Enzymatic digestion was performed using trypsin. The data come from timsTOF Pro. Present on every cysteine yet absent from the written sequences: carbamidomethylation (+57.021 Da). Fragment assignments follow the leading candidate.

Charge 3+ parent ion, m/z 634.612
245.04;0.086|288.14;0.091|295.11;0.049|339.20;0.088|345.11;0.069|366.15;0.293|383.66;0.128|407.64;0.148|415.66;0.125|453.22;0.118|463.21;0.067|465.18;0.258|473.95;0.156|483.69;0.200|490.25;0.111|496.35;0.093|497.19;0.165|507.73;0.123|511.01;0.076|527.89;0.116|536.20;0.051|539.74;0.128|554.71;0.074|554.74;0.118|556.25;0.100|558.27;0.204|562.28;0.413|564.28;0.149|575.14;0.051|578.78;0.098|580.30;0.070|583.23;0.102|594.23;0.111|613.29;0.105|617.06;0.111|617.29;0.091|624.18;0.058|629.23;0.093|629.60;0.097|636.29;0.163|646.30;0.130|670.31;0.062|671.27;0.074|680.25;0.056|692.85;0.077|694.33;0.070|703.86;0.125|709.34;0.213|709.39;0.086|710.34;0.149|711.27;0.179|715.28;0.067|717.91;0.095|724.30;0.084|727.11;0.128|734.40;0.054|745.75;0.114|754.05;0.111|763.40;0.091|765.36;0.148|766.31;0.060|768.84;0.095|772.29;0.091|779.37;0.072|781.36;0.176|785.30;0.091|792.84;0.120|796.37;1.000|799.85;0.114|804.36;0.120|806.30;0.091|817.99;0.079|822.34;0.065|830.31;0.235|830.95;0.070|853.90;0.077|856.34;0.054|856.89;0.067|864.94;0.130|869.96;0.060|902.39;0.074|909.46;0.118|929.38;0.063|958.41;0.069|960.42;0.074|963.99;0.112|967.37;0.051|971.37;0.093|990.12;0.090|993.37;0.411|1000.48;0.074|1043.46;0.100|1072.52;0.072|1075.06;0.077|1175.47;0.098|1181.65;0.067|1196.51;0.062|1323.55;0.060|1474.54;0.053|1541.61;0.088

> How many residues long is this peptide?
15 amino acid residues.

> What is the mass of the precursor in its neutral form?
Neutral mass = 3 × (m/z − 1.00728) = 1900.814 Da.

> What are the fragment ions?
mz,ion
562.28,y4
709.34,y5 +F
796.37,y6 +S
909.46,y7 +L
1072.52,y8 +Y
768.84,y12^2
804.36,y13^2 +A
295.11,b2 +M(ox)F
366.15,b3 +A
463.21,b4 +P
715.28,b6 +HD
830.31,b7 +D
415.66,b7^2
993.37,b8 +Y
497.19,b8^2
766.31,b7-CH4SO
929.38,b8-CH4SO
1175.47,b10-H2O

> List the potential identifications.
M(ox)FAPHDDYLSFVCQR
Confidence: 0.99
Other contenders: none

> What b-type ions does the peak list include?
b2, b3, b4, b6, b7 and b8.

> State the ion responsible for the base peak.
Peak at m/z 796.37, assigned y6: the last 6 residues (SFVCQR), charge 1+.

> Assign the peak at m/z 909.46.
m/z 909.46 corresponds to y7, i.e. the last 7 residues (LSFVCQR), charge 1+.

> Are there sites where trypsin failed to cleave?
No.